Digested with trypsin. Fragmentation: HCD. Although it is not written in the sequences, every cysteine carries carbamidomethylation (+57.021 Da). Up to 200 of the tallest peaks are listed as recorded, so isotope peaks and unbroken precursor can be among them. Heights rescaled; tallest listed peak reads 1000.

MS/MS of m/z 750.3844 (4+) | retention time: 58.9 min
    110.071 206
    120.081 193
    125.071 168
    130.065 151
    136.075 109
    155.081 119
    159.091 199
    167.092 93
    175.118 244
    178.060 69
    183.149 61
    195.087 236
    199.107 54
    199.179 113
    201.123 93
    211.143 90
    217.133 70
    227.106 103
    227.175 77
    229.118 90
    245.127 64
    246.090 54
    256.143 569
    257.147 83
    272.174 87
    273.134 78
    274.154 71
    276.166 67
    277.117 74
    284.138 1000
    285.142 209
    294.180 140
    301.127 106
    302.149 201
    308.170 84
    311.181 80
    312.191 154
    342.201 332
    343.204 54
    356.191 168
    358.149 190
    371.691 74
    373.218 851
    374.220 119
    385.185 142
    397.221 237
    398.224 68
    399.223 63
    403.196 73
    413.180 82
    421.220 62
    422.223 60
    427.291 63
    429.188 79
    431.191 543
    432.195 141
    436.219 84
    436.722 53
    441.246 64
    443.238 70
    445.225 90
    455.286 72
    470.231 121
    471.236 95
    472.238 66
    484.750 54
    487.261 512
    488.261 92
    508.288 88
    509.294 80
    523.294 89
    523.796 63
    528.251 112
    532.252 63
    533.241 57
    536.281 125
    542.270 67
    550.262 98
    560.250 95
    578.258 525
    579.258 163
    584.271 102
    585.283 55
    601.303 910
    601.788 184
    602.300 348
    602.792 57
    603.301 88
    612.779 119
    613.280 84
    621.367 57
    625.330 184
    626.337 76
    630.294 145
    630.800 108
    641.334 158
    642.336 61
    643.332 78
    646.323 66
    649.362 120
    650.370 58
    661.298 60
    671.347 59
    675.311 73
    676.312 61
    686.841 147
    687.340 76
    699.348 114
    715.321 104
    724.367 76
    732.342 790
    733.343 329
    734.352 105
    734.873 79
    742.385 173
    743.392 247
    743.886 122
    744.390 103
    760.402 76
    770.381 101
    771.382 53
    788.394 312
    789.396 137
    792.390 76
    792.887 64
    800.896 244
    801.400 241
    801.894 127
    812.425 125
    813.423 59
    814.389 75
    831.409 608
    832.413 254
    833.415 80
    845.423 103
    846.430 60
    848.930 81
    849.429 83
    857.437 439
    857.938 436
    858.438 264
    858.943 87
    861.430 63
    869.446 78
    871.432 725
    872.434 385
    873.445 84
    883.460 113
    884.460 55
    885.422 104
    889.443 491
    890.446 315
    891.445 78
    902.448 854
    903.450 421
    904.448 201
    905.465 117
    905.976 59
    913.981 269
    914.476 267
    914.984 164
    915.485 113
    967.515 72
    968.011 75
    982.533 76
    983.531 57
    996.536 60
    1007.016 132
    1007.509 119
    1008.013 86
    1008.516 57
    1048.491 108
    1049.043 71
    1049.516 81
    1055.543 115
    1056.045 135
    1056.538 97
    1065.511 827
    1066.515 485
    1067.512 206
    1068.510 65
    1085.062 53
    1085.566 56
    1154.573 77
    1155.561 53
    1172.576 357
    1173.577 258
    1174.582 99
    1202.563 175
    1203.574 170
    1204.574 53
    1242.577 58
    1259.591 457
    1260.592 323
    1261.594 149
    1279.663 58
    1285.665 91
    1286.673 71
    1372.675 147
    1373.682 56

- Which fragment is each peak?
  y1: 175.12
y2: 276.17
y3: 373.22
y4: 487.26
y5: 601.30
y6: 732.34
y7: 831.41
y8: 902.45
y9: 1065.51
y10: 1202.56
y10²⁺: 601.79
y11: 1259.59
y11²⁺: 630.29
y12: 1372.68
y12²⁺: 686.84
y14²⁺: 800.90
y15²⁺: 857.44
y16²⁺: 913.98
y17²⁺: 1007.02
y18²⁺: 1055.54
b2: 245.13
b3: 302.15
b5: 578.26
b6: 675.31
b7: 788.39
b8: 889.44
b10: 1172.58
b11: 1285.67
b17²⁺: 967.52
b18²⁺: 1049.04
y3-NH3: 356.19
y4-NH3: 470.23
y5-NH3: 584.27
y6-NH3: 715.32
y7-NH3: 814.39
y8-NH3: 885.42
y9-NH3: 1048.49
y13-NH3²⁺: 734.87
y14-NH3²⁺: 792.39
y15-NH3²⁺: 848.93
y16-NH3²⁺: 905.47
b3-H2O: 284.14
b5-H2O: 560.25
b7-H2O: 770.38
b8-H2O: 871.43
b10-H2O: 1154.57
a2: 217.13
a3: 274.15
a5: 550.26
a7: 760.40
internal PG: 155.08
internal GH-CO: 167.09
internal PL-CO: 183.15
internal GH: 195.09
internal TP: 199.11
internal IL-CO: 199.18
internal LD-CO: 201.12
internal PL: 211.14
internal IL: 227.18
internal LD: 229.12
internal MN: 246.09
internal HY-CO: 273.13
internal FE: 277.12
internal PLT-H2O: 294.18
internal HY: 301.13
internal LGH: 308.17
internal PLT: 312.19
internal ILD: 342.20
internal GHY: 358.15
internal TPW: 385.19
internal PWI: 397.22
internal DLLG: 399.22
internal GHYA: 429.19
internal PGFE: 431.19
internal ILDL: 455.29
internal LGHY: 471.24
internal PWILD: 625.33
imm(H): 110.07
imm(F): 120.08
imm(Y): 136.08
imm(W): 159.09
b3-H2O 13C: 285.14
internal ILD 13C: 343.20
y3 13C: 374.22
internal PWI 13C: 398.22
internal PGFE 13C: 432.20
y4 13C: 488.26
b5 13C: 579.26
internal PWILD 13C: 626.34
y11²⁺ 13C: 630.80
b6 13C: 676.31
y12²⁺ 13C: 687.34
y6 13C: 733.34
y6 13C2: 734.35
b7-H2O 13C: 771.38
b7 13C: 789.40
y14-NH3²⁺ 13C: 792.89
y14²⁺ 13C: 801.40
y14²⁺ 13C2: 801.89
y7 13C: 832.41
y7 13C2: 833.42
y15-NH3²⁺ 13C: 849.43
y15²⁺ 13C: 857.94
y15²⁺ 13C2: 858.44
y15²⁺ 13C3: 858.94
b8-H2O 13C: 872.43
b8-H2O 13C2: 873.45
b8 13C: 890.45
b8 13C2: 891.45
y8 13C: 903.45
y8 13C2: 904.45
y16²⁺ 13C: 914.48
y16²⁺ 13C2: 914.98
y16²⁺ 13C3: 915.49
b17²⁺ 13C: 968.01
y17²⁺ 13C: 1007.51
y17²⁺ 13C2: 1008.01
y17²⁺ 13C3: 1008.52
y18²⁺ 13C: 1056.05
y18²⁺ 13C2: 1056.54
y9 13C: 1066.52
y9 13C2: 1067.51
y9 13C3: 1068.51
b10 13C: 1173.58
b10 13C2: 1174.58
y10 13C: 1203.57
y10 13C2: 1204.57
y11 13C: 1260.59
y11 13C2: 1261.59
b11 13C: 1286.67
y12 13C: 1373.68

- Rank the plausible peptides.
  FPGFEPLTPWILDLLGHYAVMNNPTR - 95%